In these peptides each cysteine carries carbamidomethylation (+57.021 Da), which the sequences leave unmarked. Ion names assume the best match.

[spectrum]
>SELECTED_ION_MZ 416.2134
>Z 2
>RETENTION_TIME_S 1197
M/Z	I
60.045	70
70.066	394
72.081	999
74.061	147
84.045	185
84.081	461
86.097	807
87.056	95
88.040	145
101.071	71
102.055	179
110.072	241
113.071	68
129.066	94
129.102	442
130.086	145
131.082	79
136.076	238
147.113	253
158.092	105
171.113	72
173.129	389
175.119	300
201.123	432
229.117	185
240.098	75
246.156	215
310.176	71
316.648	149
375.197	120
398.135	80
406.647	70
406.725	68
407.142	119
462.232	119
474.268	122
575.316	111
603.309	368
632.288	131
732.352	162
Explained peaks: 72.081: Imm-V, 84.045: Imm-E-18, 102.055: Imm-E, 158.092: y1-17, 175.119: y1, 201.123: a2, 229.117: b2, 246.156: y2, 375.197: y3, 474.268: y4, 603.309: y5, 732.352: y6
Peptide call: VEEVEAR
P(correct): 99%
Mods: none
Theoretical neutral mass: 830.4134 Da
Error: -1.4 ppm
Explained intensity: 39%
Bonds covered: 6 of 6
Protein: 5'-AMP-activated protein kinase catalytic subunit alpha-2 (Prkaa2, Q8BRK8)
Neutral mass: 830.412 Da
Order taken from the database: none

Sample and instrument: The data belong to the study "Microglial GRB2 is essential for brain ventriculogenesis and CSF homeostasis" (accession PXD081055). Organism of origin: Mus musculus. Sample conditions: material: whole brain; genotype: wild type (Grb2 fl/fl control). Peptides were produced with trypsin as the protease. Fragmentation by HCD; spectra measured on Q Exactive Plus.